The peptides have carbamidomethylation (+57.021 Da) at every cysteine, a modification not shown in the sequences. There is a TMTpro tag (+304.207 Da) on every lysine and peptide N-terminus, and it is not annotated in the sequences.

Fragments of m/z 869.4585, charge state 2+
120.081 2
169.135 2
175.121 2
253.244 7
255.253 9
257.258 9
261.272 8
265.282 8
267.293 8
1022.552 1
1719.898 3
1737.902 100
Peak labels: 175.121 y1+ | 1022.552 b7+ | 1737.902 p+ | 120.081 F immonium
Interpretation: TLAGNFNPVSEER (0.60)
Observed mass: 1736.902 Da

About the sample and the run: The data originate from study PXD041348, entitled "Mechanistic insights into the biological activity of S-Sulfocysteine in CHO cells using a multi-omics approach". The sample analysed here came from Cricetulus griseus. The sample: run type: fraction series; strain: CHO-K1 GS; material: cells; extract: tryptic peptides, high pH reversed-phase fraction; fraction: fraction 2. The sample was digested using trypsin. Instrument of acquisition: timsTOF Pro.